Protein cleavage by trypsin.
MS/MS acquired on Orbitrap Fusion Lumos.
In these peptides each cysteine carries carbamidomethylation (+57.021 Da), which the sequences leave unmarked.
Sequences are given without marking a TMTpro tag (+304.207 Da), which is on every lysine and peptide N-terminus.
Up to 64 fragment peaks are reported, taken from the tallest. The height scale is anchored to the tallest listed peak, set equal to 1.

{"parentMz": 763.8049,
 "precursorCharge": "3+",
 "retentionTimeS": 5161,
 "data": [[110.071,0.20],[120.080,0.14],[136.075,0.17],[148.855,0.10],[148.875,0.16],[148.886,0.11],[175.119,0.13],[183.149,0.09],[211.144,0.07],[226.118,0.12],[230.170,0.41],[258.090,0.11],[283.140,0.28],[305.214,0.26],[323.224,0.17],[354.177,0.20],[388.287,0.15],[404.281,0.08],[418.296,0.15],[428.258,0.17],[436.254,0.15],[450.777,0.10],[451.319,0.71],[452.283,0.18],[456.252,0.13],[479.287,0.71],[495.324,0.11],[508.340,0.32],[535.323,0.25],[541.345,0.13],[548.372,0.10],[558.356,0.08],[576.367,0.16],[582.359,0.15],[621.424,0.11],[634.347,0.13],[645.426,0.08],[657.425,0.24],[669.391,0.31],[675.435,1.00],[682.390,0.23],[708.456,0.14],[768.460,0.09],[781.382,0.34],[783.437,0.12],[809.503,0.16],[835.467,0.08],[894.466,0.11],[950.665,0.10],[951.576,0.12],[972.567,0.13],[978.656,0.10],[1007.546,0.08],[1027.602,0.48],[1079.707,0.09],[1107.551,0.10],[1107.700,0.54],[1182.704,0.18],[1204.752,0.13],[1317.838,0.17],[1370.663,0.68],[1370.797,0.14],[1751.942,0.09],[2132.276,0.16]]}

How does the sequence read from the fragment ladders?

Since the precursor at m/z 763.8049 has charge 3+, its neutral mass is 2288.393 Da.

Stepping through the y ions from the C-terminus, beginning from water plus a proton (19.018):
y1 451.319: +432.301 = K(+304.21)
y2 508.340: +57.021 = G
y3 621.424: +113.084 = L/I
y4 708.456: +87.032 = S
y5 809.503: +101.047 = T
y6 972.567: +163.064 = Y
y8 1182.704: +210.137 = a gap consistent with L/I + P
Remaining mass between the last y ion and MH+: 1106.70 = residues left unassigned

b ions: N-terminus first, starting mass one proton (1.007):
b? 978.656: +977.649 = residues left unassigned
b? 1107.700: +129.044 = E
b? 1204.752: +97.052 = P
b? 1317.838: +113.086 = L/I

So far the sequence reads [977.649 Da]EPLYTSLGK, with masses in place of the unread parts. Mass does not tell L from I, so L stands for either.

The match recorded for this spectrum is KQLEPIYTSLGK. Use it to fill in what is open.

[+304.2071]-K[+304.2071]QL weighs 977.652, for the gap of 977.649.
Peptide mass: 2288.393 Da (calculated).

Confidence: 0.99
Assignments:
451.319,y1
1107.700,b4
508.340,y2
305.214,whole tag
1182.704,y8
136.075,Y immonium
1317.838,b6
809.503,y5
708.456,y4
1204.752,b5
972.567,y6
621.424,y3
950.665,a3
978.656,b3
1079.707,a4